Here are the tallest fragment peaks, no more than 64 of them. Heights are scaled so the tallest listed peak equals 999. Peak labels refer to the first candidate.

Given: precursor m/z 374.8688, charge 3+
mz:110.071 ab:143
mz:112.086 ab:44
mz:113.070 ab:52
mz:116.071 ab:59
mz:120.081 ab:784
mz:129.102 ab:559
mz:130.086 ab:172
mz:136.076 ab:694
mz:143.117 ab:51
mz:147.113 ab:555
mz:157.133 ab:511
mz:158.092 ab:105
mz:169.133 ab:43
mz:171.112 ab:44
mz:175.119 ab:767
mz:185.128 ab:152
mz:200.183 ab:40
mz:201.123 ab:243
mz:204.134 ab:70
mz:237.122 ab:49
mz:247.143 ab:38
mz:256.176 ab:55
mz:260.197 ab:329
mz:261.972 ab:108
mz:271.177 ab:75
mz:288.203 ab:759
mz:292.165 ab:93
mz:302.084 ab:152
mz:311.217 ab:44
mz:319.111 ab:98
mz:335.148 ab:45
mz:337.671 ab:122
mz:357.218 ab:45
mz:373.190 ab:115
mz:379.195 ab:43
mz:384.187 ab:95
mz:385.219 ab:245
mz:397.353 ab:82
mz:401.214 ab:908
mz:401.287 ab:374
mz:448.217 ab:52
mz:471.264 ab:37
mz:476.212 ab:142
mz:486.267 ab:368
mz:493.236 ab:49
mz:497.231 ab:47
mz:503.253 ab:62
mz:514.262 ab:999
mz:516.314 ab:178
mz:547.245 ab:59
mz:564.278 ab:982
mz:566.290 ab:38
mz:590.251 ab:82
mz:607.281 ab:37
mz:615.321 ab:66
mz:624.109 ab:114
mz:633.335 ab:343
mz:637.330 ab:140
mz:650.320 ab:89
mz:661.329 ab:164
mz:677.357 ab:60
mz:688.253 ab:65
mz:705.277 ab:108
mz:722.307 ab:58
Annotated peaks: 112.086 imm. R-17; 136.076 imm. Y; 158.092 y1-17; 175.119 y1; 271.177 y2-17; 288.203 y2; 292.165 b2; 379.195 b3; 401.287 y3; 476.212 b4-17; 493.236 b4; 516.314 y4; 590.251 b5-17; 607.281 b5; 705.277 b6-17; 722.307 b6
Proposed sequence: KYSNNDLLR
Posterior probability: 99%
Other possibilities: n/a
Modifications: none
Molecular formula: C48H79N15O16
Calculated monoisotopic mass: 1121.5829 Da
Error: +1.5 ppm

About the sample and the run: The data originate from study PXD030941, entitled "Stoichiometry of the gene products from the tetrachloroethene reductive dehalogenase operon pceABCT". Digestion protease: trypsin. The data come from Orbitrap Exploris 480.